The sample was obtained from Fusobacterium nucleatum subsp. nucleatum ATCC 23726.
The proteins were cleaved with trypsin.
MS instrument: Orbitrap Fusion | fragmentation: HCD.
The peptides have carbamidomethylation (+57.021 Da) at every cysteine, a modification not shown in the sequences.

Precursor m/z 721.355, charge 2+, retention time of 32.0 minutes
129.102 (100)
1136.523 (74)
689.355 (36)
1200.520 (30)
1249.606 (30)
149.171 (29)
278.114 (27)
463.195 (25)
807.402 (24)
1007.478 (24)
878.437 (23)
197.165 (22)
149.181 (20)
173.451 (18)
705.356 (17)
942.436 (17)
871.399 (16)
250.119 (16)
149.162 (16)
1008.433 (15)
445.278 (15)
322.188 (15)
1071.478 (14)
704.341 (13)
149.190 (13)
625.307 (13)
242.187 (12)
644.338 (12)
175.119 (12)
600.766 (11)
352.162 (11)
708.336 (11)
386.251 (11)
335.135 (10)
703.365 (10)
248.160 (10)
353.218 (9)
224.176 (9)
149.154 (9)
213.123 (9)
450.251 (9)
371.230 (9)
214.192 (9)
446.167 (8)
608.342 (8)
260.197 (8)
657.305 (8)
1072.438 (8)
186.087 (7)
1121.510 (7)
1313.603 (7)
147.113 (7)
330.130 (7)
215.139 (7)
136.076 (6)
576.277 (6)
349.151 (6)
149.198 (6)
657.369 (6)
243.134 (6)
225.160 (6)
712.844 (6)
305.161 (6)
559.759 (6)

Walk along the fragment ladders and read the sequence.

The 2+ precursor ion, m/z 721.355, has neutral mass 1440.695 Da.

The y series goes from the C-terminus, and its starting value is water plus a proton (19.018):
y1 147.113: +128.095 = K
y3 450.251: +303.138 = a gap that may be M(+15.99) + R (this step gives no order)
y5 708.336: +258.085 = a mass that would fit E + E
y6 871.399: +163.063 = Y
y7 942.436: +71.037 = A
y8 1071.478: +129.042 = E
y9 1200.520: +129.042 = E
y10 1313.603: +113.083 = L/I
From the end of the y ladder to the whole peptide (MH+): 128.10 = K

Beginning at a proton (1.007), read the b ions from the N-terminus:
b2 242.187: +241.180 = a gap that may be K + L/I (this step gives no order)
b3 371.230: +129.043 = E

Putting the steps together: KLEEAY<gap 258.085><gap 303.138>K. This is not a full sequence. Each L may be isoleucine.

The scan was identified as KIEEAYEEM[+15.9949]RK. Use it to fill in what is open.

258.085: EE, 258.085 by calculation
303.138: M[+15.9949]R, 303.137 by calculation
Whole peptide: calculated 1440.692 Da, measured 1440.695.

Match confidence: 99%
Ions assigned:
y1-H2O	129.102
Imm-Y	136.076
y1	147.113
a2	214.192
b2-H2O	224.176
b2-NH3	225.160
b2	242.187
internal-EEA	330.130
b3-H2O	353.218
b3	371.230
y3-CH4SO	386.251
y3	450.251
y9++	600.766
y10-CH4SO++	625.307
y5-CH4SO	644.338
y10++	657.305
precursor-CH4SO++	689.355
y5	708.336
precursor-NH3++	712.844
y6-CH4SO	807.402
y6	871.399
y7-CH4SO	878.437
y7	942.436
y8-CH4SO	1007.478
y8	1071.478
y9-CH4SO	1136.523
y9	1200.520
y10-CH4SO	1249.606
y10	1313.603